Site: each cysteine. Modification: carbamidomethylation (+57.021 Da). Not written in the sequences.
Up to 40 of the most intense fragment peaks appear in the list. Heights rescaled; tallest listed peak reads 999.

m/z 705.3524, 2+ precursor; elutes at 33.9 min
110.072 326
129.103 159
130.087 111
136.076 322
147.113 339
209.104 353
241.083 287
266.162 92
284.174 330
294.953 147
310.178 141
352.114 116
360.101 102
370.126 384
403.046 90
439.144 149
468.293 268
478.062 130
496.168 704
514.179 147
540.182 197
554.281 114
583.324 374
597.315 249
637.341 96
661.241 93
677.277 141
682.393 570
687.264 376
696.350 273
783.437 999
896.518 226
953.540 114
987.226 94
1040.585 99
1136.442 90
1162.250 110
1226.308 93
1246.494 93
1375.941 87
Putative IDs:
1. (-17.03)-QEESGLTVDALHK, 0.99
Monoisotopic mass: 1408.6834 Da
Fragment matches:
y_7	783.437
b_5-H2O	496.168
y_6	682.393
b_3	370.126
y_5	583.324
y_1	147.113
y_2	284.174
imm(H)	110.072
b_2	241.083
prec-H2O²⁺	696.350
y_4	468.293
y_8	896.518
y_1-H2O	129.103
b_4-H2O	439.144
b_5	514.179
b_3-H2O	352.114
y_9	953.540
y_1-NH3	130.087
y_10	1040.585
y_2-H2O	266.162

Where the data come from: Source species: Homo sapiens. Fragmentation type: HCD.